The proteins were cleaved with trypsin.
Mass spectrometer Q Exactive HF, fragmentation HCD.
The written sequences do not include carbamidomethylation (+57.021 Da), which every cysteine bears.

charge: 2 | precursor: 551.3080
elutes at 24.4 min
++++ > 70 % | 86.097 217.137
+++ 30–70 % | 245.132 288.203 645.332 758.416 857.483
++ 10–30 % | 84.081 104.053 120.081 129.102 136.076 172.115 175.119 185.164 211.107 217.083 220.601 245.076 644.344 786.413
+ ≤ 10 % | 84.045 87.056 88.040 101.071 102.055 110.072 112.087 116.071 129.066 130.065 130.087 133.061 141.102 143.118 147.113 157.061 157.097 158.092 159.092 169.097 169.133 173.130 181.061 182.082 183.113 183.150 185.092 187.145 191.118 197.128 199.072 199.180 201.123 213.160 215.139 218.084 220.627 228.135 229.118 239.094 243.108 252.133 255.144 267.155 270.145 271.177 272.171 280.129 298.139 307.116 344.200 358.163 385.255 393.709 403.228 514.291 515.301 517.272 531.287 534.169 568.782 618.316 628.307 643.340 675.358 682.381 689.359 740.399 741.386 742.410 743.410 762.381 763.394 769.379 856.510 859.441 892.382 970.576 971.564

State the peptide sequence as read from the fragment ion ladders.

Precursor (2+) at m/z 551.3080: neutral mass 1100.601 Da.

The y series is read from the C-terminus and starts from water plus a proton (19.018):
y1 175.119: +156.101 = R
y2 288.203: +113.084 = L/I
y3 403.228: +115.025 = D
y4 531.287: +128.059 = Q
y5 645.332: +114.045 = N
y6 758.416: +113.084 = L/I
y7 857.483: +99.067 = V
y8 970.576: +113.093 = L/I
Spacing between the final y ion and MH+: 131.03 = M

b ladder, read from the N-terminal end, beginning with a proton (1.007):
b2 245.132: +244.125 = a gap that could be F + P, or L/I + M
b3 344.200: +99.068 = V

The peptide assignment is MLVLNQDLR, for which the calculated mass is 1100.601 Da. These steps cannot tell L from I.

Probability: 0.99
Ions assigned: 84.045 Q-17 immonium | 86.097 L/I immonium | 87.056 N immonium | 88.040 D immonium | 101.071 Q immonium | 104.053 M immonium | 112.087 R-17 immonium | 158.092 y1-17 | 175.119 y1 | 185.164 internal LV-28 | 201.123 internal DL-28 | 213.160 internal LV | 217.137 a2 | 228.135 internal LN | 229.118 internal DL | 243.108 internal NQ | 245.132 b2 | 271.177 y2-17 | 288.203 y2 | 344.200 b3 | 403.228 y3 | 531.287 y4 | 628.307 y5-17 | 645.332 y5 | 740.399 y6-18 | 741.386 y6-17 | 758.416 y6 | 857.483 y7 | 970.576 y8